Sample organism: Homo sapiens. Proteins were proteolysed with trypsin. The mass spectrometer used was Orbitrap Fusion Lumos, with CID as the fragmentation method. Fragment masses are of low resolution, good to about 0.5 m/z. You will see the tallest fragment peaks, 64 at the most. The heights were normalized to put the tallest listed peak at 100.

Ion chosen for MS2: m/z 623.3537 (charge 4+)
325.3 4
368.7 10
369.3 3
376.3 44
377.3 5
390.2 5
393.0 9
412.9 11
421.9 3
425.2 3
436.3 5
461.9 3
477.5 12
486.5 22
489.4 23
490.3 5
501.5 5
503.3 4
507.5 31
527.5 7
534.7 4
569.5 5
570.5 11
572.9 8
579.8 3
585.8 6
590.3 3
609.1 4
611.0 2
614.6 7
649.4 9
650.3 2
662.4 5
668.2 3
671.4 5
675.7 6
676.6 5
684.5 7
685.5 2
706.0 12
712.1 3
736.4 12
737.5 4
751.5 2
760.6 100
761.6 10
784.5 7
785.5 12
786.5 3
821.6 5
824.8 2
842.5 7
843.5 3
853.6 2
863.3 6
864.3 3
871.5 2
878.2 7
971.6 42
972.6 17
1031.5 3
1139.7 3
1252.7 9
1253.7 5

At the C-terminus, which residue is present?
K, lysine.

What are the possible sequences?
{"[+229.1629]-ILIDTGEPAIPEYISC[+57.0215]LK[+229.1629]": "99%"}

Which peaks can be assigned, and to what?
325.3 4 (?)
368.7 10 (y(4) 2+)
369.3 3 (?)
376.3 44 (y(1))
377.3 5 (y(1) M+1)
390.2 5 (?)
393.0 9 (?)
412.9 11 (?)
421.9 3 (?)
425.2 3 (y(5) 2+)
436.3 5 (?)
461.9 3 (?)
477.5 12 (?)
486.5 22 (b(7) 2+)
489.4 23 (y(2))
490.3 5 (y(2) M+1)
501.5 5 (?)
503.3 4 (?)
507.5 31 (?)
527.5 7 (?)
534.7 4 (?)
569.5 5 (b(3))
570.5 11 (b(9) 2+)
572.9 8 (?)
579.8 3 (?)
585.8 6 (?)
590.3 3 (?)
609.1 4 (?)
611.0 2 (?)
614.6 7 (?)
649.4 9 (y(3))
650.3 2 (y(3) M+1)
662.4 5 (?)
668.2 3 (?)
671.4 5 (?)
675.7 6 (?)
676.6 5 (?)
684.5 7 (b(4))
685.5 2 (b(4) M+1)
706.0 12 (?)
712.1 3 (y(10) 2+)
736.4 12 (y(4))
737.5 4 (y(4) M+1)
751.5 2 (?)
760.6 100 (y(11) 2+)
761.6 10 (?)
784.5 7 (?)
785.5 12 (b(5))
786.5 3 (b(5) M+1)
821.6 5 (b(13) 2+)
824.8 2 (?)
842.5 7 (b(6))
843.5 3 (b(6) M+1)
853.6 2 (y(13) 2+)
863.3 6 (?)
864.3 3 (?)
871.5 2 (?)
878.2 7 (?)
971.6 42 (b(7))
972.6 17 (b(7) M+1)
1031.5 3 (?)
1139.7 3 (b(9))
1252.7 9 (b(10))
1253.7 5 (b(10) M+1)